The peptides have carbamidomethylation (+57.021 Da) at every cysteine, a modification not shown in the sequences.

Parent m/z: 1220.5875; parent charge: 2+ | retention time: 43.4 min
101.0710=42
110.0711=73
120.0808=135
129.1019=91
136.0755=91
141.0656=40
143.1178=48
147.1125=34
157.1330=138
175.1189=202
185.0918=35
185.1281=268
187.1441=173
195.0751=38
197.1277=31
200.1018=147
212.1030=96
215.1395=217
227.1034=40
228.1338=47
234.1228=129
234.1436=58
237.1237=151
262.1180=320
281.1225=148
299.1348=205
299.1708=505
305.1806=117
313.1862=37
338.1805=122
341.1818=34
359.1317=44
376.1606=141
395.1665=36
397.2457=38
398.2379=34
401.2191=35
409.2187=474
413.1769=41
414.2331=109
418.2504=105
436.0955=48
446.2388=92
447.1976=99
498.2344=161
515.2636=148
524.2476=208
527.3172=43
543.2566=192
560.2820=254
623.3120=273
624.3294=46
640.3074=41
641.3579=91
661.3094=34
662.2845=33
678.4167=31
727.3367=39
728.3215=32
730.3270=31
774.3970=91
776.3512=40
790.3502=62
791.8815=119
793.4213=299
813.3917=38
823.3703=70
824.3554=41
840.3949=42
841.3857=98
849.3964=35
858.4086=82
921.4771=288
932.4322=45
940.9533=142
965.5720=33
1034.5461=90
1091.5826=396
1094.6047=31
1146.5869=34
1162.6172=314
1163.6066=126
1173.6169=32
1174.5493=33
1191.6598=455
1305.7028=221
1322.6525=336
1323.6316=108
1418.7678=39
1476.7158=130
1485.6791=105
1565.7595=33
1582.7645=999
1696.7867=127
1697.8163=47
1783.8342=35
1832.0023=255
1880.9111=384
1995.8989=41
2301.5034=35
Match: ALNFNPSNPYCAGIQGIVDAYR
Reliability: secure, 99%
Organism: Homo sapiens
Observed mass: 2439.160 Da
Fragment matches:
mz,ion
101.0710,Imm-Q
120.0808,Imm-F
136.0755,Imm-Y
157.1330,a2
175.1189,y1
185.0918,int(PS)
185.1281,b2
212.1030,int(NP)
228.1338,int(LN)
234.1228,int(NF-CO)
262.1180,int(NF)
281.1225,int(NPS-H2O)
299.1348,int(NPS)
299.1708,b3
338.1805,y2
376.1606,int(NFN)
398.2379,int(QGIV)
409.2187,y3
413.1769,int(NPSN)
446.2388,b4
524.2476,y4
543.2566,b5-NH3
560.2820,b5
623.3120,y5
640.3074,b6-NH3
727.3367,b7-NH3
791.8815,y14^2+
793.4213,y7
840.3949,b8-H2O
841.3857,b8-NH3
858.4086,b8
921.4771,y8
932.4322,y17-NH3^2+
940.9533,y17^2+
1091.5826,y10
1162.6172,y11
1322.6525,y12
1565.7595,y14-NH3
1582.7645,y14
1696.7867,y15
1783.8342,y16
1880.9111,y17

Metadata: The sample under study is from Homo sapiens. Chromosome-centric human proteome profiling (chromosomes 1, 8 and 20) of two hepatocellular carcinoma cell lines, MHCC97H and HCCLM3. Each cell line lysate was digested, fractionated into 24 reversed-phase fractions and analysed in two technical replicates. Fragment ions were generated by HCD.